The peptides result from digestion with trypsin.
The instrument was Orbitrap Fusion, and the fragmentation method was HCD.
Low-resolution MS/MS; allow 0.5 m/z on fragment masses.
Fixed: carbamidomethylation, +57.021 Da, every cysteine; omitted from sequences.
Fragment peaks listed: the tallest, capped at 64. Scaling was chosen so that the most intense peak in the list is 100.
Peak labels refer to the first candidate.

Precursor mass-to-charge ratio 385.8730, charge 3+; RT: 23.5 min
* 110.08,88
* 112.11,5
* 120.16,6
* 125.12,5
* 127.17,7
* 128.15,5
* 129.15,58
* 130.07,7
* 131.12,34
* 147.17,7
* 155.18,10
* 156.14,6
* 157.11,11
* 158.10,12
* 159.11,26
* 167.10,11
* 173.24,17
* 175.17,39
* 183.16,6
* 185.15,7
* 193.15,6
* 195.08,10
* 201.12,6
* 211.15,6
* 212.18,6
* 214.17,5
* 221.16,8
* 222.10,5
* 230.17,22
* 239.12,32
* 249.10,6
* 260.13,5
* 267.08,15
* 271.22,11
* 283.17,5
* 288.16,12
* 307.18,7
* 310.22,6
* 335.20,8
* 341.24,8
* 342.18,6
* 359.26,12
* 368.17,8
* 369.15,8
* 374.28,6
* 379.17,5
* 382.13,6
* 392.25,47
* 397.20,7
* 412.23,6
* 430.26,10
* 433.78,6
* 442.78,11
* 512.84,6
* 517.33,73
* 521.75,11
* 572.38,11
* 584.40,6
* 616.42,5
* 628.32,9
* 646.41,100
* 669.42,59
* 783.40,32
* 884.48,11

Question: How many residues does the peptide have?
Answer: 11 residues.

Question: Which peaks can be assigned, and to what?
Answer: imm(H) at 110.08 | y(1)-H2O at 157.11 | y(1)-NH3 at 158.10 | a(2) at 173.24 | y(1) at 175.17 | b(2)-H2O at 183.16 | b(2) at 201.12 | y(2)-NH3 at 271.22 | y(2) at 288.16 | y(3)-H2O at 341.24 | y(3) at 359.26 | y(7)++ at 392.25 | y(4) at 430.26 | y(8)-H2O++ at 433.78 | y(8)++ at 442.78 | y(5) at 517.33 | y(10)++ at 521.75 | y(6)-H2O at 628.32 | y(6) at 646.41 | y(7) at 783.40 | y(8) at 884.48

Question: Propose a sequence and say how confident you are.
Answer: LSATHESAALR
How sure: 99%

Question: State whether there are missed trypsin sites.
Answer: None.

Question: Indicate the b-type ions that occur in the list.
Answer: b2.